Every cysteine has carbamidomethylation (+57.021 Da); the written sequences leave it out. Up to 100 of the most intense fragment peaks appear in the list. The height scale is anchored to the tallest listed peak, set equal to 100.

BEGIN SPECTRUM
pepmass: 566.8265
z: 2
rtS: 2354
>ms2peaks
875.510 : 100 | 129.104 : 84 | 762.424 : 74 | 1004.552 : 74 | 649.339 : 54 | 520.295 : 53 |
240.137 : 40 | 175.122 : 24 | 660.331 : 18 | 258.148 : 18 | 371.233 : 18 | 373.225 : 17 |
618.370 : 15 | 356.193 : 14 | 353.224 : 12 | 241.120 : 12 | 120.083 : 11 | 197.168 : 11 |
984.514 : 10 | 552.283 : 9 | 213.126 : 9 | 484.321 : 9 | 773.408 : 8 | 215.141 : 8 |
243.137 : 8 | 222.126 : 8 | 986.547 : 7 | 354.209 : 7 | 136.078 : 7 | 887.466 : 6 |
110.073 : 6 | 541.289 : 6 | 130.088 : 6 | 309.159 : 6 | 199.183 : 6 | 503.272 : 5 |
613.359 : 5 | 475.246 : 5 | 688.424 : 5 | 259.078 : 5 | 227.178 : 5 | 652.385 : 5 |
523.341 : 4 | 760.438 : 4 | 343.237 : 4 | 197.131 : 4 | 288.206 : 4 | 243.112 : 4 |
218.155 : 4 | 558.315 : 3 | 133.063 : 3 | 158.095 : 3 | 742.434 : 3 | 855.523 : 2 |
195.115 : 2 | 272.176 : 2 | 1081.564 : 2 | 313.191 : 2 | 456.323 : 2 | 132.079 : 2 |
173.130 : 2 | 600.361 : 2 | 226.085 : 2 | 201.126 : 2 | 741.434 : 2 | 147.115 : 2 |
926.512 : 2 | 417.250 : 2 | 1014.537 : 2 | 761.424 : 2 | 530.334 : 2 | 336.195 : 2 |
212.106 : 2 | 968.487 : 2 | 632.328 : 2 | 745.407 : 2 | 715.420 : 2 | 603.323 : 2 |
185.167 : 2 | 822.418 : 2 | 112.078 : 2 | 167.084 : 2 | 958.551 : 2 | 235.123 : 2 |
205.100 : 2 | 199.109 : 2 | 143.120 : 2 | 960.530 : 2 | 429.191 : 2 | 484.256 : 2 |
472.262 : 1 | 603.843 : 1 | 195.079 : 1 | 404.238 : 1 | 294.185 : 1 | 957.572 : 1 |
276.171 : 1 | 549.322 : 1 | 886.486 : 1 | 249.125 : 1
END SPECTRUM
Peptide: KEILEFPTR (confidence 99%)
Chemical formula: C52H85N13O15
Mass error: +8.5 ppm
Explained intensity: 63%
Protein match: Dedicator of cytokinesis protein 8 (DOCK8, Q8NF50)
Residues the ladder does not order: none
What each peak is: 120.083 imm(F), 158.095 y1-NH3, 175.122 y1, 199.109 int PT, 199.183 int IL-CO, 215.141 int EI-CO, 227.178 int IL, 240.137 b2-H2O, 241.120 b2-NH3, 243.137 int EI, 258.148 b2, 276.171 y2, 343.237 a3, 353.224 b3-H2O, 354.209 b3-NH3, 371.233 b3, 373.225 y3, 456.323 a4, 484.321 b4, 503.272 y4-NH3, 520.295 y4, 558.315 p-NH3^2, 613.359 b5, 649.339 y5, 760.438 b6, 762.424 y6, 875.510 y7, 986.547 y8-H2O, 1004.552 y8

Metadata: Organism(s): Homo sapiens. Fragmentation was carried out by HCD.